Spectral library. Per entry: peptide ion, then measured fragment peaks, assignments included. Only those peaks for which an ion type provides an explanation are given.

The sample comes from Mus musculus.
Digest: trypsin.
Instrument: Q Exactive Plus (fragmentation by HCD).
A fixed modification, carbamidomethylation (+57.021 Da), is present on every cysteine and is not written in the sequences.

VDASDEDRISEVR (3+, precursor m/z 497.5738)
1) 112.087 116 [imm(R-NH3)]
2) 158.092 198 [y(1)-NH3]
3) 175.119 822 [y(1)]
4) 187.108 251 [a(2)]
5) 215.102 303 [b(2)]
6) 274.187 582 [y(2)]
7) 380.227 291 [y(6)++]
8) 437.739 162 [y(7)++]
9) 502.261 317 [y(8)++]
10) 638.809 999 [y(11)++]
11) 687.319 138 [y(12)-H2O++]
12) 696.322 967 [y(12)++]
Estimated confidence: almost certain, 99%

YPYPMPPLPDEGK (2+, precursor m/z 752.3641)
1) 104.053 61 [imm(M)]
2) 129.102 231 [y(1)-H2O]
3) 130.086 84 [y(1)-NH3]
4) 136.076 641 [imm(Y)]
5) 147.113 127 [y(1)]
6) 187.107 56 [y(2)-NH3]
7) 201.105 87 [internal-PM-CO]
8) 204.134 94 [y(2)]
9) 213.086 70 [internal-PD]
10) 229.100 94 [internal-PM]
11) 233.128 429 [a(2)]
12) 243.109 74 [b(2)-H2O]
13) 261.123 501 [b(2)]
14) 308.198 66 [internal-PPL]
15) 315.165 88 [y(3)-H2O]
16) 333.177 61 [y(3)]
17) 424.185 104 [b(3)]
18) 426.726 317 [y(8)++]
19) 489.219 59 [internal-PYPM]
20) 545.253 345 [y(5)]
21) 649.319 57 [internal-PPLPDE]
22) 755.392 148 [y(7)]
23) 834.438 77 [y(8)-H2O]
24) 852.445 999 [y(8)]
25) 983.489 62 [y(9)]
26) 1080.536 287 [y(10)]
27) 1243.604 104 [y(11)]
Estimated confidence: almost certain, 99%

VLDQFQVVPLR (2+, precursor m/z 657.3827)
1) 101.071 293 [imm(Q)]
2) 120.081 999 [imm(F)]
3) 158.092 162 [y(1)-NH3]
4) 175.119 579 [y(1)]
5) 185.165 726 [a(2)]
6) 213.159 407 [b(2)]
7) 368.230 177 [y(3)-NH3]
8) 385.255 961 [y(3)]
9) 484.325 442 [y(4)]
10) 583.394 433 [y(5)]
11) 711.451 673 [y(6)]
12) 858.517 657 [y(7)]
13) 969.547 136 [y(8)-NH3]
14) 986.580 266 [y(8)]
15) 1101.602 682 [y(9)]
Estimated confidence: almost certain, 99%

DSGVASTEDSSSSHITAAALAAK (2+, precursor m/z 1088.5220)
1) 218.150 633 [y(2)]
2) 242.077 848 [b(3)-H2O]
3) 260.087 699 [b(3)]
4) 289.187 907 [y(3)]
5) 331.160 820 [a(4)]
6) 359.156 967 [b(4)]
7) 402.270 509 [y(4)]
8) 473.301 698 [y(5)]
9) 544.350 475 [y(6)]
10) 615.383 361 [y(7)]
11) 716.427 999 [y(8)]
12) 829.518 450 [y(9)]
13) 873.923 553 [y(18)++]
14) 909.446 731 [y(19)++]
15) 966.579 360 [y(10)]
16) 1053.604 466 [y(11)]
17) 1079.521 352 [precursor-H2O++]
18) 1140.646 459 [y(12)]
19) 1227.677 433 [y(13)]
20) 1314.695 677 [y(14)]
21) 1347.539 338 [b(14)]
22) 1429.729 736 [y(15)]
23) 1460.625 509 [b(15)]
24) 1558.761 678 [y(16)]
25) 1659.823 823 [y(17)]
26) 1746.852 907 [y(18)]
27) 1774.783 327 [b(19)]
28) 1817.872 617 [y(19)]
29) 1887.861 329 [b(20)]
Estimated confidence: almost certain, 99%

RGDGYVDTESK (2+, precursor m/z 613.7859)
1) 101.108 61 [imm(K)]
2) 102.055 226 [imm(E)]
3) 129.102 668 [y(1)-H2O]
4) 130.086 308 [y(1)-NH3]
5) 136.076 65 [imm(Y)]
6) 147.113 468 [y(1)]
7) 199.072 66 [internal-DT-H2O]
8) 216.134 234 [y(2)-H2O]
9) 217.082 46 [internal-DT]
10) 231.097 46 [internal-TE]
11) 234.144 999 [y(2)]
12) 329.156 285 [b(3)]
13) 345.177 168 [y(3)-H2O]
14) 363.188 62 [y(3)]
15) 423.690 48 [b(8)-H2O++]
16) 446.223 44 [y(4)-H2O]
17) 464.235 323 [y(4)]
18) 488.212 52 [b(9)-H2O++]
19) 549.240 240 [b(5)]
20) 604.780 230 [precursor-H2O++]
21) 620.312 144 [a(6)]
22) 648.308 214 [b(6)]
23) 746.313 82 [b(7)-NH3]
24) 763.336 816 [b(7)]
25) 846.372 150 [b(8)-H2O]
26) 864.381 201 [b(8)]
27) 965.429 251 [a(9)]
28) 975.409 50 [b(9)-H2O]
29) 993.425 510 [b(9)]
30) 1052.455 99 [y(10)-H2O]
31) 1062.453 51 [b(10)-H2O]
32) 1080.461 138 [b(10)]
Estimated confidence: almost certain, 99%